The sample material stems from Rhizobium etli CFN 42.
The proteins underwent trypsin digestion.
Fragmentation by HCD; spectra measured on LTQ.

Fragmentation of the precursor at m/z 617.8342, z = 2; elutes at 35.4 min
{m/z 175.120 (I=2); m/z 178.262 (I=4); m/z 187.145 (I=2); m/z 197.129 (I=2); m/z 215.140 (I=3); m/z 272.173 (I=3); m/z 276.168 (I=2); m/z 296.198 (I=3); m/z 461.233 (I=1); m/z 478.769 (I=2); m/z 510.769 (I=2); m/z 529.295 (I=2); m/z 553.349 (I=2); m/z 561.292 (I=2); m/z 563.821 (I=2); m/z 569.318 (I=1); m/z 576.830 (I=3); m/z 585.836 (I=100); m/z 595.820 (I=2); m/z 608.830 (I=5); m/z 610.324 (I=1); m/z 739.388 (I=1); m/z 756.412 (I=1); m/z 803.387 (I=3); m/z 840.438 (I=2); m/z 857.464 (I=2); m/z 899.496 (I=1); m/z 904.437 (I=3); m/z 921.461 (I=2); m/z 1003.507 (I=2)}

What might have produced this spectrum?
LTVTGSTM(+15.99)RPR
Estimated probability: 0.99
Alternative assignments: n/a

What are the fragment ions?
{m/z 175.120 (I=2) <y1>; m/z 178.262 (I=4) <none>; m/z 187.145 (I=2) <a2>; m/z 197.129 (I=2) <b2-H2O>; m/z 215.140 (I=3) <b2>; m/z 272.173 (I=3) <y2>; m/z 276.168 (I=2) <none>; m/z 296.198 (I=3) <b3-H2O>; m/z 461.233 (I=1) <y8^2>; m/z 478.769 (I=2) <y9-CH4SO^2>; m/z 510.769 (I=2) <y9^2>; m/z 529.295 (I=2) <y10-CH4SO^2>; m/z 553.349 (I=2) <none>; m/z 561.292 (I=2) <y10^2>; m/z 563.821 (I=2) <none>; m/z 569.318 (I=1) <none>; m/z 576.830 (I=3) <none>; m/z 585.836 (I=100) <parent-CH4SO^2>; m/z 595.820 (I=2) <none>; m/z 608.830 (I=5) <parent-H2O^2>; m/z 610.324 (I=1) <none>; m/z 739.388 (I=1) <none>; m/z 756.412 (I=1) <y7-CH4SO>; m/z 803.387 (I=3) <y7-NH3>; m/z 840.438 (I=2) <none>; m/z 857.464 (I=2) <y8-CH4SO>; m/z 899.496 (I=1) <b9-CH4SO>; m/z 904.437 (I=3) <y8-NH3>; m/z 921.461 (I=2) <y8>; m/z 1003.507 (I=2) <y9-NH3>}

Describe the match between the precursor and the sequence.
The mass error is +3.1 ppm, as the calculated m/z is 617.8323.

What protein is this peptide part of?
Probable quinone oxidoreductase protein (RHE_CH01141, Q2KB38), residues 263 to 273.

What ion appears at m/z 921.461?
m/z 921.461 is labelled y8, which refers to the last 8 residues (TGSTMRPR), charge 1+.

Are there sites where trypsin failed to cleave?
There are none.